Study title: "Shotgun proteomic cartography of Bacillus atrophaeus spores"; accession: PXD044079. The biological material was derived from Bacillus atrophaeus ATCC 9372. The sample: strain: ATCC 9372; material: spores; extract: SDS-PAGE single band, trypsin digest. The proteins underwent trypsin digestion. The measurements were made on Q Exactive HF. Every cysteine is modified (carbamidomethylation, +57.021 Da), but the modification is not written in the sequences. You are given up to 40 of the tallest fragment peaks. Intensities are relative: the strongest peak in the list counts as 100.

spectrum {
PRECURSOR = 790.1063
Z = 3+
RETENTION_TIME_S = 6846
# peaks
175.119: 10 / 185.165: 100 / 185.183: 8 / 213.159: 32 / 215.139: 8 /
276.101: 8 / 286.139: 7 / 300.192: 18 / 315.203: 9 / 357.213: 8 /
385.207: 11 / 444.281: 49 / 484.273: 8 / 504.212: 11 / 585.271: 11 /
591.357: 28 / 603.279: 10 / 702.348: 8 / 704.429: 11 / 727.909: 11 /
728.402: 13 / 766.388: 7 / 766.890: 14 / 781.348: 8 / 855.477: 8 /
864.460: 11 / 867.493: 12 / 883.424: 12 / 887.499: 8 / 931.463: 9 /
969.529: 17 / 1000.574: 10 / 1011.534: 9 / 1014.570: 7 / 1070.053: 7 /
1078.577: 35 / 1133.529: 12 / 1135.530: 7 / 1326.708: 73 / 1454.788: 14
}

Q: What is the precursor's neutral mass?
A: (m/z − 1.00728) × 3 = 2367.297 Da.

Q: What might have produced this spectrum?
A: LVSMGLDVVKPSGAFYIFPSIK (98%)

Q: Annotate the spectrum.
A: 444.281 = y4, 591.357 = y5, 704.429 = y6, 867.493 = y7, 1014.570 = y8, 1326.708 = y12, 1454.788 = y13, 727.909 = y13++, 969.529 = y18++, 1078.577 = y20++, 213.159 = b2, 300.192 = b3, 1011.534 = b19++, 1070.053 = y20-NH3++, 185.165 = a2, 276.101 = internal-SMG, 286.139 = internal-GLD, 385.207 = internal-GLDV

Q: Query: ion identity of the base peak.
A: The peak at m/z 185.165 is the ion a2, which here means the first 2 residues (LV), charge 1+, minus CO.

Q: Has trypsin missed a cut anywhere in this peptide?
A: No site was missed.

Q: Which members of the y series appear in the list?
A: y4, y5, y6, y7, y8, y12, y13, y18 and y20.